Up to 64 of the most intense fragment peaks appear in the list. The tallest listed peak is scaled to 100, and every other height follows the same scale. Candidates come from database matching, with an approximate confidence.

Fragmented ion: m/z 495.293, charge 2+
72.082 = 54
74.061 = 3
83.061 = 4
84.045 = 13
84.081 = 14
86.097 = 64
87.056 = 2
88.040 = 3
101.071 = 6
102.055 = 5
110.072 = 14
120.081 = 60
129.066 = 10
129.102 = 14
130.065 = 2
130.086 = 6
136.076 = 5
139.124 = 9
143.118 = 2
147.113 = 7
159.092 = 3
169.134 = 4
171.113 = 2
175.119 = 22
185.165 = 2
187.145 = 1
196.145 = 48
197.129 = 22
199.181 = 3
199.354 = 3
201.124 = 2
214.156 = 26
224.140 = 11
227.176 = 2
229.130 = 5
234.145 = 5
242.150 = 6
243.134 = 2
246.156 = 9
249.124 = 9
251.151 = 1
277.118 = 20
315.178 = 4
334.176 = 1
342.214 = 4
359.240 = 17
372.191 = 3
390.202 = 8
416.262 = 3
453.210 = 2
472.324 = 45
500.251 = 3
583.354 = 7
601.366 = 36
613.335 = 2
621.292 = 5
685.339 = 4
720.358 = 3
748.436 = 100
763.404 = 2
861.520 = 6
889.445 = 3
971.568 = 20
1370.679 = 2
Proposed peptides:
* QIFELLAR 0.99
PTMs: none | Formula: C46H76N12O12 | Monoisotopic mass: 988.5706 Da | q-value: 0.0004 | Residues whose order the peaks leave open: none
Ions assigned: {"imm(E-H2O)": 84.045, "imm(L/I)": 86.097, "a1": 101.071, "imm(E)": 102.055, "imm(F)": 120.081, "y1": 175.119, "int LL-CO": 199.181, "a2": 214.156, "b2-H2O": 224.140, "int LL": 227.176, "y2-NH3": 229.130, "b2": 242.150, "int EL": 243.134, "y2": 246.156, "int FE-CO": 249.124, "int FE": 277.118, "y3-NH3": 342.214, "y3": 359.240, "b3-NH3": 372.191, "int IFE": 390.202, "y4": 472.324, "b4-H2O": 500.251, "y5-H2O": 583.354, "y5": 601.366, "b5-H2O": 613.335, "y6": 748.436, "y7": 861.520}

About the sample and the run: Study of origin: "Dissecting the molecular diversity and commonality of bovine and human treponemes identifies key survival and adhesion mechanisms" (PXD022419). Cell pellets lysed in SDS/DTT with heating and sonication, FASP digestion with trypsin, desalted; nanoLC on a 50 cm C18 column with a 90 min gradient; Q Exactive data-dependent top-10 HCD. Conditions of this sample: organism: Treponema phagedenis; material: cell pellet. Peptides were produced with trypsin as the protease. MS used: Q Exactive.